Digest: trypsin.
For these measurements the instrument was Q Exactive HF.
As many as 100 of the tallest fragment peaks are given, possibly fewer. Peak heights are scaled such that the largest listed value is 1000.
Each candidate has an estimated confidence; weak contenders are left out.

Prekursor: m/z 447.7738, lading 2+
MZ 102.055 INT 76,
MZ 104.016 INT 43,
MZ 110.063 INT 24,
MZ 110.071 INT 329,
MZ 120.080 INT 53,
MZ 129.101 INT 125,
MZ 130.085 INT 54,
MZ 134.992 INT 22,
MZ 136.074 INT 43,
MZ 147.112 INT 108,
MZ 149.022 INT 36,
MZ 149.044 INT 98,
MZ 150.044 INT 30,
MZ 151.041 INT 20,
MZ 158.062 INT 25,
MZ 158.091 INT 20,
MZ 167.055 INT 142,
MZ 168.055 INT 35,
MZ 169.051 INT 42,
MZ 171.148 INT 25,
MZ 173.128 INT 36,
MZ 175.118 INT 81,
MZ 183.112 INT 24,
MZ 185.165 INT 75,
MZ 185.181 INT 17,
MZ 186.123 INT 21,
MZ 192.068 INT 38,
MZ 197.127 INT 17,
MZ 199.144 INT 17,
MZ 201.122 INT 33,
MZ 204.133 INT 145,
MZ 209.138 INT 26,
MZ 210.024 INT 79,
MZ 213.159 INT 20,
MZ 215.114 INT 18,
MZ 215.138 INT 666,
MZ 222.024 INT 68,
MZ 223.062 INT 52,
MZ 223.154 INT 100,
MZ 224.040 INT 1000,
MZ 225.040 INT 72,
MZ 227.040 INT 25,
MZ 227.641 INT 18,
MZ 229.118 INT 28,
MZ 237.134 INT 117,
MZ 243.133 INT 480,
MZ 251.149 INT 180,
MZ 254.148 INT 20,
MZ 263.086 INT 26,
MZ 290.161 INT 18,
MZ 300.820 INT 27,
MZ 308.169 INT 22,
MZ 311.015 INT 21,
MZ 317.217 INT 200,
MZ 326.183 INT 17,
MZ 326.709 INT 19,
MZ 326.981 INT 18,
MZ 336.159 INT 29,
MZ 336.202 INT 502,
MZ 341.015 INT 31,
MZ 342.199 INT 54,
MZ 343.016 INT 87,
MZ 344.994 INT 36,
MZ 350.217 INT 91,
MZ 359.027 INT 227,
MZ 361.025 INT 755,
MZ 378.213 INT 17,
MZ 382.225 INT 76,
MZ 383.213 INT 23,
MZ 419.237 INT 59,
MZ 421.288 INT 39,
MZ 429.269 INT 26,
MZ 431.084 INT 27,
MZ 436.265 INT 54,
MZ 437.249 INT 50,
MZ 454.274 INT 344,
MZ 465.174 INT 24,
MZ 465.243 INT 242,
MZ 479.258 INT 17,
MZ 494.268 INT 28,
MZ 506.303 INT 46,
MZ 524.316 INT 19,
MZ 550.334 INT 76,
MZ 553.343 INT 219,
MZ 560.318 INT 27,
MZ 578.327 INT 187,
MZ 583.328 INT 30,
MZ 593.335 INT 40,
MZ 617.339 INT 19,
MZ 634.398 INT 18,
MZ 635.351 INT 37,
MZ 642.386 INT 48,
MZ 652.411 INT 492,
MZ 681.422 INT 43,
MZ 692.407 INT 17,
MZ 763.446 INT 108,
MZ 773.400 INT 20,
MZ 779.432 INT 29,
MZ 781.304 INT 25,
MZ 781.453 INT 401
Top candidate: IEVVHIGK (prob. 0.99)
Modified residues: none
Elemental formula: C41H71N11O11
Theoretical neutral mass: 893.5335 Da
Intensity explained: 58%
Observed mass: 893.533 Da
Order not shown by the fragments: none
Ions assigned: 102.055 [E immonium], 110.071 [H immonium], 129.101 [y(1)-H2O], 130.085 [y(1)-NH3], 147.112 [y(1)], 171.148 [VV-CO internal], 186.123 [y(2)-H2O], 199.144 [VV internal], 201.122 [EV-CO internal], 204.133 [y(2)], 209.138 [VH-CO internal], 215.138 [a(2)], 223.154 [HI-CO internal], 227.641 [y(4)++], 229.118 [EV internal], 237.134 [VH internal], 243.133 [b(2)], 251.149 [HI internal], 308.169 [HIG internal], 317.217 [y(3)], 326.709 [y(6)++], 336.202 [VVH internal], 342.199 [b(3)], 350.217 [VHI internal], 382.225 [y(7)-H2O++], 436.265 [y(4)-H2O], 437.249 [y(4)-NH3], 454.274 [y(4)], 465.243 [EVVH internal], 550.334 [a(5)], 553.343 [y(5)], 560.318 [b(5)-H2O], 578.327 [b(5)], 652.411 [y(6)], 763.446 [y(7)-H2O], 781.453 [y(7)]